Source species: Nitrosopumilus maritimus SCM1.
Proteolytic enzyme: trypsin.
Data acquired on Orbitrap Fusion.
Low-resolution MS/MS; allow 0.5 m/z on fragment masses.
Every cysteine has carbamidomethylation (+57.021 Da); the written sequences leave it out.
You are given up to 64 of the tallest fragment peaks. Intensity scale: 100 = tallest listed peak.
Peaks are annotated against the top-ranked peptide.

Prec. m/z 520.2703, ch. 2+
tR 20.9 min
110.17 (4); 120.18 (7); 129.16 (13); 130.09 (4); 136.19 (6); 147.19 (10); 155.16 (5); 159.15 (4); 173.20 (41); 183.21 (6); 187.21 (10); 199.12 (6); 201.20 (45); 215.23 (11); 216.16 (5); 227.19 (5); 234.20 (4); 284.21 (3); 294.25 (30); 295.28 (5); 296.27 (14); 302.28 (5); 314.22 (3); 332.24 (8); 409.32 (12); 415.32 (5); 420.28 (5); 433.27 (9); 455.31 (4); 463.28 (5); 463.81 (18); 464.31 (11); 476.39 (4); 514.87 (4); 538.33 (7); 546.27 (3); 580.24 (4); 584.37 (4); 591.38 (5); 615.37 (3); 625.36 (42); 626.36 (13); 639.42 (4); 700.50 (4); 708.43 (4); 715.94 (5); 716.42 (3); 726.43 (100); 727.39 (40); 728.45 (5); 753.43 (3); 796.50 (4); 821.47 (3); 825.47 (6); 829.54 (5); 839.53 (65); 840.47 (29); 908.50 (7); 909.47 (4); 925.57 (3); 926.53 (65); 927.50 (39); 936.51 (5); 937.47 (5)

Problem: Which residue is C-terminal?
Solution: It is lysine (K).

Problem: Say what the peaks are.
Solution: imm. F (120.18), y1-H2O (129.16), y1 (147.19), a2 (173.20), b2-H2O (183.21), b2 (201.20), y2 (294.25), b3-H2O (296.27), b3 (314.22), y3 (409.32), b4 (415.32), y7++ (420.28), y8++ (463.81), y4 (538.33), y5 (625.36), y5 isotope (626.36), y6-H2O (708.43), y6 (726.43), y6 isotope (727.39), y7-H2O (821.47), y7 (839.53), y7 isotope (840.47), y8-H2O (908.50), y8 (926.53), y8 isotope (927.50)

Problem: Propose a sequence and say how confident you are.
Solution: {"LSITSEDFK": 0.99}